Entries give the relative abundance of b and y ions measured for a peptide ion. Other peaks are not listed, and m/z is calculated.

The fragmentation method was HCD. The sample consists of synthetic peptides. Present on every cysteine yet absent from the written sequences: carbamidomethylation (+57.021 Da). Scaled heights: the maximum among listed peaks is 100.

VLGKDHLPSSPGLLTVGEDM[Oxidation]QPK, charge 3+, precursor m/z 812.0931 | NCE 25
    m_z:213.160 relInt:5 ann:b2
    m_z:244.166 relInt:8 ann:y2
    m_z:460.213 relInt:5 ann:y8^2
    m_z:510.737 relInt:5 ann:y9^2
    m_z:517.785 relInt:3 ann:b10^2
    m_z:519.260 relInt:5 ann:y4
    m_z:567.279 relInt:5 ann:y10^2
    m_z:594.822 relInt:5 ann:b12^2
    m_z:634.286 relInt:10 ann:y5
    m_z:650.362 relInt:3 ann:b6
    m_z:651.364 relInt:38 ann:b13^2
    m_z:700.858 relInt:23 ann:y13^2
    m_z:707.906 relInt:62 ann:b14^2
    m_z:758.430 relInt:51 ann:b15^2
    m_z:763.329 relInt:13 ann:y6
    m_z:763.446 relInt:23 ann:b7
    m_z:807.964 relInt:46 ann:b16^2
    m_z:820.351 relInt:100 ann:y7
    m_z:836.417 relInt:15 ann:y16^2
    m_z:836.475 relInt:5 ann:b17^2
    m_z:892.959 relInt:3 ann:y17^2
    m_z:900.996 relInt:5 ann:b18^2
    m_z:919.419 relInt:38 ann:y8
    m_z:958.510 relInt:3 ann:b19^2
    m_z:1020.467 relInt:54 ann:y9
    m_z:1034.563 relInt:15 ann:b10
    m_z:1096.057 relInt:10 ann:b21^2
    m_z:1111.560 relInt:5 ann:y21^2
    m_z:1133.551 relInt:15 ann:y10
    m_z:1301.721 relInt:8 ann:b13
    m_z:1414.805 relInt:8 ann:b14

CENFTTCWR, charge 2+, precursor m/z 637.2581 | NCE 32
    m_z:175.119 relInt:23 ann:y1
    m_z:290.081 relInt:52 ann:b2
    m_z:361.198 relInt:16 ann:y2
    m_z:404.123 relInt:40 ann:b3
    m_z:435.700 relInt:2 ann:y6^2
    m_z:521.229 relInt:23 ann:y3
    m_z:551.192 relInt:8 ann:b4
    m_z:622.277 relInt:51 ann:y4
    m_z:723.324 relInt:80 ann:y5
    m_z:870.393 relInt:55 ann:y6
    m_z:984.436 relInt:100 ann:y7
    m_z:1113.478 relInt:12 ann:y8

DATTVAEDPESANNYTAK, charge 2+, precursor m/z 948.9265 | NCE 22
    m_z:147.113 relInt:3 ann:y1
    m_z:187.071 relInt:1 ann:b2
    m_z:218.150 relInt:6 ann:y2
    m_z:288.119 relInt:4 ann:b3
    m_z:319.198 relInt:14 ann:y3
    m_z:389.167 relInt:10 ann:b4
    m_z:482.261 relInt:5 ann:y4
    m_z:488.235 relInt:29 ann:b5
    m_z:547.759 relInt:1 ann:y10^2
    m_z:559.272 relInt:21 ann:b6
    m_z:596.304 relInt:4 ann:y5
    m_z:688.315 relInt:14 ann:b7
    m_z:705.313 relInt:4 ann:y13^2
    m_z:710.347 relInt:10 ann:y6
    m_z:754.847 relInt:9 ann:y14^2
    m_z:781.384 relInt:7 ann:y7
    m_z:803.342 relInt:23 ann:b8
    m_z:805.371 relInt:10 ann:y15^2
    m_z:855.894 relInt:10 ann:y16^2
    m_z:868.416 relInt:10 ann:y8
    m_z:997.458 relInt:2 ann:y9
    m_z:1029.437 relInt:3 ann:b10
    m_z:1094.511 relInt:98 ann:y10
    m_z:1116.469 relInt:2 ann:b11
    m_z:1187.506 relInt:3 ann:b12
    m_z:1209.538 relInt:58 ann:y11
    m_z:1338.581 relInt:48 ann:y12
    m_z:1409.618 relInt:100 ann:y13
    m_z:1415.592 relInt:1 ann:b14
    m_z:1508.686 relInt:15 ann:y14
    m_z:1578.655 relInt:6 ann:b15
    m_z:1609.734 relInt:3 ann:y15
    m_z:1679.703 relInt:2 ann:b16
    m_z:1750.740 relInt:1 ann:b17

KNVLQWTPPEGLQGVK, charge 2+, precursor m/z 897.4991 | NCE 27
    m_z:147.113 relInt:14 ann:y1
    m_z:243.145 relInt:4 ann:b2
    m_z:303.203 relInt:7 ann:y3
    m_z:342.214 relInt:10 ann:b3
    m_z:414.235 relInt:4 ann:y8^2
    m_z:431.261 relInt:5 ann:y4
    m_z:455.298 relInt:12 ann:b4
    m_z:544.345 relInt:1 ann:y5
    m_z:583.356 relInt:12 ann:b5
    m_z:601.367 relInt:8 ann:y6
    m_z:769.436 relInt:14 ann:b6
    m_z:774.912 relInt:3 ann:b14^2
    m_z:827.462 relInt:8 ann:y8
    m_z:833.452 relInt:1 ann:y15^2
    m_z:870.483 relInt:34 ann:b7
    m_z:924.515 relInt:100 ann:y9
    m_z:1025.563 relInt:34 ann:y10
    m_z:1193.631 relInt:4 ann:b10
    m_z:1211.642 relInt:26 ann:y11
    m_z:1339.700 relInt:11 ann:y12
    m_z:1363.737 relInt:3 ann:b12
    m_z:1452.785 relInt:7 ann:y13
    m_z:1491.795 relInt:3 ann:b13
    m_z:1551.853 relInt:3 ann:y14

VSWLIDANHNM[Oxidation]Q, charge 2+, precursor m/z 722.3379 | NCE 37
    m_z:147.076 relInt:32 ann:y1
    m_z:187.108 relInt:39 ann:b2
    m_z:294.112 relInt:18 ann:y2
    m_z:373.187 relInt:96 ann:b3
    m_z:408.155 relInt:46 ann:y3
    m_z:486.271 relInt:25 ann:b4
    m_z:545.214 relInt:100 ann:y4
    m_z:659.257 relInt:39 ann:y5
    m_z:730.294 relInt:46 ann:y6
    m_z:845.321 relInt:100 ann:y7
    m_z:958.405 relInt:86 ann:y8
    m_z:1071.489 relInt:32 ann:y9

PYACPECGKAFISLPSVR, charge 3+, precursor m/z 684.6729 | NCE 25
    m_z:175.119 relInt:4 ann:y1
    m_z:261.123 relInt:22 ann:b2
    m_z:332.160 relInt:17 ann:b3
    m_z:458.272 relInt:23 ann:y4
    m_z:492.191 relInt:21 ann:b4
    m_z:567.739 relInt:15 ann:b10^2
    m_z:571.356 relInt:2 ann:y5
    m_z:641.273 relInt:12 ann:b11^2
    m_z:658.388 relInt:37 ann:y6
    m_z:667.866 relInt:9 ann:y12^2
    m_z:697.815 relInt:10 ann:b12^2
    m_z:718.286 relInt:4 ann:b6
    m_z:741.331 relInt:2 ann:b13^2
    m_z:771.472 relInt:16 ann:y7
    m_z:780.914 relInt:72 ann:y14^2
    m_z:860.929 relInt:35 ann:y15^2
    m_z:896.448 relInt:100 ann:y16^2
    m_z:918.541 relInt:16 ann:y8
    m_z:977.979 relInt:38 ann:y17^2
    m_z:989.578 relInt:19 ann:y9
    m_z:1063.434 relInt:4 ann:b9

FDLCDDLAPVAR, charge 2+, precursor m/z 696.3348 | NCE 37
    m_z:175.119 relInt:30 ann:y1
    m_z:246.156 relInt:11 ann:y2
    m_z:263.103 relInt:75 ann:b2
    m_z:345.224 relInt:3 ann:y3
    m_z:376.187 relInt:11 ann:b3
    m_z:442.277 relInt:100 ann:y4
    m_z:508.745 relInt:2 ann:y9^2
    m_z:513.314 relInt:71 ann:y5
    m_z:626.398 relInt:80 ann:y6
    m_z:651.244 relInt:2 ann:b5
    m_z:741.425 relInt:68 ann:y7
    m_z:766.271 relInt:2 ann:b6
    m_z:856.452 relInt:90 ann:y8
    m_z:1016.483 relInt:86 ann:y9
    m_z:1129.567 relInt:26 ann:y10
    m_z:1244.594 relInt:11 ann:y11

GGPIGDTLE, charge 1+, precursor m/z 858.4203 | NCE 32
    m_z:212.103 relInt:100 ann:b3
    m_z:261.145 relInt:34 ann:y2
    m_z:325.187 relInt:33 ann:b4
    m_z:497.235 relInt:56 ann:b6
    m_z:598.283 relInt:49 ann:b7
    m_z:711.367 relInt:32 ann:b8
    m_z:744.377 relInt:72 ann:y7

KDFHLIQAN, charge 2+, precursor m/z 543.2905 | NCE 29
    m_z:133.061 relInt:100 ann:y1
    m_z:204.098 relInt:62 ann:y2
    m_z:244.129 relInt:7 ann:b2
    m_z:321.174 relInt:10 ann:b5^2
    m_z:332.156 relInt:37 ann:y3
    m_z:377.716 relInt:14 ann:b6^2
    m_z:391.198 relInt:10 ann:b3
    m_z:441.745 relInt:85 ann:b7^2
    m_z:445.241 relInt:13 ann:y4
    m_z:477.264 relInt:81 ann:b8^2
    m_z:528.257 relInt:41 ann:b4
    m_z:558.325 relInt:8 ann:y5
    m_z:641.341 relInt:63 ann:b5
    m_z:695.383 relInt:7 ann:y6
    m_z:754.425 relInt:82 ann:b6
    m_z:842.452 relInt:6 ann:y7
    m_z:882.483 relInt:49 ann:b7
    m_z:953.520 relInt:33 ann:b8
    m_z:957.479 relInt:6 ann:y8

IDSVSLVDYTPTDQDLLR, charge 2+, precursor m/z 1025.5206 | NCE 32
    m_z:175.119 relInt:17 ann:y1
    m_z:229.118 relInt:21 ann:b2
    m_z:288.203 relInt:6 ann:y2
    m_z:316.150 relInt:32 ann:b3
    m_z:401.287 relInt:25 ann:y3
    m_z:415.219 relInt:13 ann:b4
    m_z:502.251 relInt:15 ann:b5
    m_z:615.335 relInt:10 ann:b6
    m_z:644.373 relInt:40 ann:y5
    m_z:714.403 relInt:3 ann:b7
    m_z:759.400 relInt:5 ann:y6
    m_z:829.430 relInt:4 ann:b8
    m_z:860.447 relInt:3 ann:y7
    m_z:957.500 relInt:100 ann:y8
    m_z:1058.548 relInt:45 ann:y9
    m_z:1221.611 relInt:46 ann:y10
    m_z:1336.638 relInt:82 ann:y11
    m_z:1435.706 relInt:47 ann:y12
    m_z:1548.790 relInt:11 ann:y13
    m_z:1635.822 relInt:18 ann:y14

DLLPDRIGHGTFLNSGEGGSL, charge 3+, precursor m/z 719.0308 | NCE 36
    m_z:110.071 relInt:10 ann:imm. H
    m_z:132.102 relInt:62 ann:y1
    m_z:219.134 relInt:56 ann:y2
    m_z:229.118 relInt:100 ann:b2
    m_z:276.155 relInt:3 ann:y3
    m_z:333.177 relInt:4 ann:y4
    m_z:342.202 relInt:14 ann:b3
    m_z:509.277 relInt:3 ann:b9^2
    m_z:519.241 relInt:1 ann:y6
    m_z:537.788 relInt:4 ann:b10^2
    m_z:588.312 relInt:11 ann:b11^2
    m_z:606.273 relInt:1 ann:y7
    m_z:661.846 relInt:15 ann:b12^2
    m_z:710.383 relInt:4 ann:b6
    m_z:718.388 relInt:8 ann:b13^2
    m_z:775.410 relInt:11 ann:b14^2
    m_z:801.405 relInt:1 ann:y16^2
    m_z:818.926 relInt:4 ann:b15^2
    m_z:823.467 relInt:3 ann:b7
    m_z:833.400 relInt:3 ann:y9
    m_z:847.436 relInt:7 ann:b16^2
    m_z:880.489 relInt:4 ann:b8
    m_z:907.445 relInt:3 ann:y18^2
    m_z:911.958 relInt:7 ann:b17^2
    m_z:940.469 relInt:3 ann:b18^2
    m_z:968.979 relInt:4 ann:b19^2
    m_z:1012.495 relInt:1 ann:b20^2
    m_z:1017.548 relInt:5 ann:b9

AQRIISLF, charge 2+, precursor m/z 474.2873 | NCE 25
    m_z:166.086 relInt:99 ann:y1
    m_z:200.103 relInt:2 ann:b2
    m_z:279.170 relInt:17 ann:y2
    m_z:335.206 relInt:11 ann:b6^2
    m_z:366.202 relInt:3 ann:y3
    m_z:391.748 relInt:4 ann:b7^2
    m_z:469.288 relInt:5 ann:b4
    m_z:582.372 relInt:34 ann:b5
    m_z:669.404 relInt:60 ann:b6
    m_z:748.472 relInt:6 ann:y6
    m_z:782.488 relInt:100 ann:b7